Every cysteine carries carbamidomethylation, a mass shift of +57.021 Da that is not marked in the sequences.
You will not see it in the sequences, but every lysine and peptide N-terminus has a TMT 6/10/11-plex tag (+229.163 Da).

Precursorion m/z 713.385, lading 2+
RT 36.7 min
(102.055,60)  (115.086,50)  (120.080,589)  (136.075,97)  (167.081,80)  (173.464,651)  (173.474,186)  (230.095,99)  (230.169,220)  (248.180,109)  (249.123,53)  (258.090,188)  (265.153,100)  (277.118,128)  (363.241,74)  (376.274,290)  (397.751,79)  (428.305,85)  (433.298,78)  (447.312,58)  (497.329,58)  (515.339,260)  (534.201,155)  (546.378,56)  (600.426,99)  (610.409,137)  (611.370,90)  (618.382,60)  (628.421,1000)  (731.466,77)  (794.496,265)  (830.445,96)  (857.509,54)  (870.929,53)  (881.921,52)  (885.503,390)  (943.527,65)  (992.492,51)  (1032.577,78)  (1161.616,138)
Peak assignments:
* 628.421 = b4
* 120.080 = imm. F
* 885.503 = b6
* 515.339 = b3
* 230.169 = cleaved tag
* 258.090 = internal PC
* 534.201 = internal PCFE
* 1161.616 = b8
* 610.409 = b4-H2O
* 277.118 = internal FE
* 265.153 = y2
* 600.426 = a4
* 230.095 = internal PC-CO
* 428.305 = b2
* 1032.577 = b7
* 102.055 = imm. E
* 497.329 = b3-H2O
* 857.509 = a6
* 249.123 = internal FE-CO
Leading candidate: VVSLPCFEVF (0.99)
Share of listed intensity explained: 60%; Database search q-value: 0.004; Protein: Transketolase (CTHT_0066780, G0SGL7); Taxon: Chaetomium thermophilum; Measured neutral mass: 1424.755 Da; Stretches of unproven order: V1-V2, P5-C6, V9-F10

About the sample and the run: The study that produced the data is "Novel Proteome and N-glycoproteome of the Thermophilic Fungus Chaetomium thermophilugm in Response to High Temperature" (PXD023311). Biological source: Thermochaetoides thermophila. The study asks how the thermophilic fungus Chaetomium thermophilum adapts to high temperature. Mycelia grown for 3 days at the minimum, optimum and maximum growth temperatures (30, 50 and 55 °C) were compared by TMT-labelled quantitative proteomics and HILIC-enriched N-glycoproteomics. Experimental condition: strain: CGMCC 3.17990; material: mycelium; medium: CCM medium; time: 3 days growth; temperature: 30, 50 and 55 °C mixed in one TMT set; fraction: 13. The digestion used trypsin. Fragment spectra were generated by HCD and measured on Q Exactive Plus.